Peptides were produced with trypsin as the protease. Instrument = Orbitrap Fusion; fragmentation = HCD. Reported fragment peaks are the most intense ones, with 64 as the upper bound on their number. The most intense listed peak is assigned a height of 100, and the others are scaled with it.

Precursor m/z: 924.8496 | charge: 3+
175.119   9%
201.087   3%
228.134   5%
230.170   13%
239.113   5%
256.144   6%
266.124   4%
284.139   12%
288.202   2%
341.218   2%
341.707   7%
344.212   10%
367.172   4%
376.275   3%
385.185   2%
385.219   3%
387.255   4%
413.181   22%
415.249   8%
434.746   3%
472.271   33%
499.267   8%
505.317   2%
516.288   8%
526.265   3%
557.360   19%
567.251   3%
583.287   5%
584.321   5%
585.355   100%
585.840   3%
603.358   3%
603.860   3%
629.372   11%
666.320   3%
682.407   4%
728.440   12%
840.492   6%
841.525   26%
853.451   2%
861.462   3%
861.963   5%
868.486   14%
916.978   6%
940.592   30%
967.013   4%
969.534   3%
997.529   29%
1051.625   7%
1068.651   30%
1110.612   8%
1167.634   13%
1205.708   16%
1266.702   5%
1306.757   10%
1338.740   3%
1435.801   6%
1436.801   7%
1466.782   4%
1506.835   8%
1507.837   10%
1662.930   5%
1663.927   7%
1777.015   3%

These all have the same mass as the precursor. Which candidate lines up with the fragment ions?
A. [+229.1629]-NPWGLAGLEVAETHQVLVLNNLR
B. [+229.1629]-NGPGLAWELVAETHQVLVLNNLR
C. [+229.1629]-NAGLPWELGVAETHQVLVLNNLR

Best fit: C
b and y ions that find a matching peak: 19 for A, 18 for B and 26 for C.

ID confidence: near certain
Marked peaks: 175.119: y1 | 201.087: internal AE | 228.134: internal QV | 230.170: tag ion | 239.113: internal TH | 256.144: internal PW-CO | 266.124: internal HQ | 284.139: internal PW | 288.202: y2 | 341.218: internal QVL | 344.212: b1 | 367.172: internal THQ | 385.219: y3-NH3 | 387.255: a2 | 413.181: internal PWE | 415.249: b2 | 472.271: b3 | 499.267: y4-NH3 | 516.288: y4 | 526.265: internal LPWE | 557.360: a4 | 583.287: internal PWELG | 585.355: b4 | 603.358: y10^2 | 603.860: y10^2 M+1 | 629.372: y5 | 682.407: b5 | 728.440: y6 | 840.492: a6 | 841.525: y7 | 868.486: b6 | 916.978: b15^2 | 940.592: y8 | 969.534: a7 | 997.529: b7 | 1051.625: y9-NH3 | 1068.651: y9 | 1110.612: b8 | 1167.634: b9 | 1205.708: y10 | 1266.702: b10 | 1306.757: y11 | 1435.801: y12 | 1436.801: y12 M+1 | 1466.782: b12 | 1506.835: y13 | 1507.837: y13 M+1 | 1662.930: y15 | 1663.927: y15 M+1